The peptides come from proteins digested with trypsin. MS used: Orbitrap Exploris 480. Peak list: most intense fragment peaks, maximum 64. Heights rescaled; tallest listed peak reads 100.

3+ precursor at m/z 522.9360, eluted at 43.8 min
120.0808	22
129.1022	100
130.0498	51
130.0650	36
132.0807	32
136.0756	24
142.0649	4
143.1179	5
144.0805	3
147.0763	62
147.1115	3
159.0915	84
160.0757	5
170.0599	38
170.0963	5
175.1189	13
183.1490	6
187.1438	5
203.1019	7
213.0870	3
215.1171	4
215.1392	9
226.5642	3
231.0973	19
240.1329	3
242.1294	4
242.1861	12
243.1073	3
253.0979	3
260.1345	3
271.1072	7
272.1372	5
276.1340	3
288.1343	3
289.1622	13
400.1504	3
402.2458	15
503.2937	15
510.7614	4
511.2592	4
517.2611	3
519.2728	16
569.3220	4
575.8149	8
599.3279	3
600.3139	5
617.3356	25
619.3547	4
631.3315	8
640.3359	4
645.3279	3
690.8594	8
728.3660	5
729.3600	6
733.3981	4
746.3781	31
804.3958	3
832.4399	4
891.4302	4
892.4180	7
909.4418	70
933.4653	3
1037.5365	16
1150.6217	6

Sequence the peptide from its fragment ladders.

The precursor appears at m/z 522.9360 with charge 3+; its neutral mass is 1565.786 Da.

Here is the y series, read from the C-terminus and starting from water plus a proton (19.018):
y1 175.1189: +156.1011 = R
y2 289.1622: +114.0433 = N
y3 402.2458: +113.0836 = L/I
y4 503.2937: +101.0479 = T
y5 617.3356: +114.0419 = N
y6 746.3781: +129.0425 = E
y7 909.4418: +163.0637 = Y
y8 1037.5365: +128.0947 = K
y9 1150.6217: +113.0852 = L/I
What remains between the final y ion and the whole peptide (MH+)? 416.17 = an unassigned stretch

That gives [416.17]LKYENTLNR; these steps do not settle the rest. Read L as L or I.

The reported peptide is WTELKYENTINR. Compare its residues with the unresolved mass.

Gap 416.17 -> WTE (416.170)
Whole peptide: calculated 1565.784 Da, measured 1565.786.

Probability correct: 99%
Explained peaks:
* 175.1189 = y1
* 289.1622 = y2
* 402.2458 = y3
* 503.2937 = y4
* 617.3356 = y5
* 746.3781 = y6
* 909.4418 = y7
* 1037.5365 = y8
* 519.2728 = y8^2
* 1150.6217 = y9
* 575.8149 = y9^2
* 640.3359 = y10^2
* 690.8594 = y11^2
* 288.1343 = b2
* 272.1372 = y2-NH3
* 599.3279 = y5-H2O
* 600.3139 = y5-NH3
* 728.3660 = y6-H2O
* 891.4302 = y7-H2O
* 892.4180 = y7-NH3
* 510.7614 = y8-NH3^2
* 631.3315 = y10-H2O^2
* 804.3958 = b6-NH3
* 517.2611 = precursor-NH3^3
* 187.1438 = internal-TI-CO
* 203.1019 = internal-TE-CO
* 213.0870 = internal-TE-H2O
* 215.1392 = internal-TI
* 231.0973 = internal-TE
* 242.1861 = internal-LK
* 136.0756 = Imm-Y
* 159.0915 = Imm-W
* 511.2592 = y8-NH3^2 iso1